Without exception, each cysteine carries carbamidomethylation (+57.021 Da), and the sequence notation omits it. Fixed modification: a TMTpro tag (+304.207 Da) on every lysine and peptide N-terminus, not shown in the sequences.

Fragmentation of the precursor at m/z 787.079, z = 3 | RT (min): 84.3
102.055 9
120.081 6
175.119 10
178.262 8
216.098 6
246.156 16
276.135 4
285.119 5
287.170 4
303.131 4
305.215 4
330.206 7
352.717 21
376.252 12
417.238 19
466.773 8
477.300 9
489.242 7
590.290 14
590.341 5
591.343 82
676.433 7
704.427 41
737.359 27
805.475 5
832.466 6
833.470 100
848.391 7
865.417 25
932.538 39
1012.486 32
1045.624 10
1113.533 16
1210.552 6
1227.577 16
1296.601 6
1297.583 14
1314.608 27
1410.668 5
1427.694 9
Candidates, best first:
1. ATNIEVLSNTFQFTNEAR 0.99
Modifications: only the fixed ones
Molecular formula: C97[13C]7H164N26[15N]2O34
Calculated monoisotopic mass: 2358.2140 Da
Intensity explained: 88%
Bonds covered: 16 of 17
Source protein: Cold shock domain-containing protein E1 (Csde1, Q91W50)
Taxon: Mus musculus
Order taken from the database: N15-E16
Fragment assignments: 102.055 [immonium E] | 120.081 [immonium F] | 175.119 [y1+] | 216.098 [int. TN] | 246.156 [y2+] | 276.135 [int. FQ] | 285.119 [int. SNT-H2O] | 303.131 [int. SNT] | 305.215 [intact tag] | 376.252 [b1+] | 477.300 [b2+] | 489.242 [y4+] | 590.290 [y5+] | 591.343 [b3+] | 676.433 [a4+] | 704.427 [b4+] | 737.359 [y6+] | 805.475 [a5+] | 833.470 [b5+] | 848.391 [y7-NH3+] | 865.417 [y7+] | 932.538 [b6+] | 1012.486 [y8+] | 1045.624 [b7+] | 1113.533 [y9+] | 1210.552 [y10-NH3+] | 1227.577 [y10+] | 1296.601 [y11-H2O+] | 1297.583 [y11-NH3+] | 1314.608 [y11+] | 1410.668 [y12-NH3+] | 1427.694 [y12+]

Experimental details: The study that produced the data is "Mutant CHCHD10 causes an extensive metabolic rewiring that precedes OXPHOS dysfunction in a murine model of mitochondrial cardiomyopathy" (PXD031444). The sample material stems from Mus musculus. Sample details: material: heart. Cleavage enzyme: trypsin. Instrument: Orbitrap Fusion Lumos, HCD.